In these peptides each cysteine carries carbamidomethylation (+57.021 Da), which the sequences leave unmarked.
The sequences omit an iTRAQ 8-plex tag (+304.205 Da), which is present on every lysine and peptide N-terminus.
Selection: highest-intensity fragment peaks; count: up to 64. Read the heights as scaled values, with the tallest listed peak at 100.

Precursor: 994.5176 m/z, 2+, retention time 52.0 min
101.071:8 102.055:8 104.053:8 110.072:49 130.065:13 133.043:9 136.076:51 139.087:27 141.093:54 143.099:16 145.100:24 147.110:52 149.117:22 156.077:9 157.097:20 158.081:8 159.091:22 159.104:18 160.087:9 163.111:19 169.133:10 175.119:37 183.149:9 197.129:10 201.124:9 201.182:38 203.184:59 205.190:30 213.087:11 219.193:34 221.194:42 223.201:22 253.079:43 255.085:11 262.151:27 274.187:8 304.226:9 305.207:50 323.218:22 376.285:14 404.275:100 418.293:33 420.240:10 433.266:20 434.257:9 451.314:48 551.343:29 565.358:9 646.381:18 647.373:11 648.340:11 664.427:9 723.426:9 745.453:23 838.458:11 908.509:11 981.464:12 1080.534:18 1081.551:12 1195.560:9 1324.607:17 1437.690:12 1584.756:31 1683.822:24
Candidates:
1. VFIEDVTMTSGIESR, high, 99%
Chemical formula: C79[13C]7H142N21[15N]O29S; Error: -1.6 ppm; Bonds covered: 9 of 14; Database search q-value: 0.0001; Protein match: C-type lectin (C7M84_000901, A0A3R7QW14); Species: Penaeus vannamei; Residues whose order the peaks leave open: T7-T9, S10-E13
Assigned peaks: [(102.055, "E immonium"), (104.053, "M immonium"), (175.119, "y1"), (262.151, "y2"), (376.285, "a1"), (404.275, "b1"), (551.343, "b2"), (648.340, "y6"), (664.427, "b3"), (908.509, "b5"), (981.464, "y9"), (1080.534, "y10"), (1195.560, "y11"), (1324.607, "y12"), (1437.690, "y13"), (1584.756, "y14")]

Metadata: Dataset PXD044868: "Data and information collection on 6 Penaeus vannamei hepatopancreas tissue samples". Organism: Penaeus vannamei. Experimental condition: material: hepatopancreas; treatment: white spot syndrome virus infection; time: 12 h post infection. Protease: trypsin. Acquired on Q Exactive HF.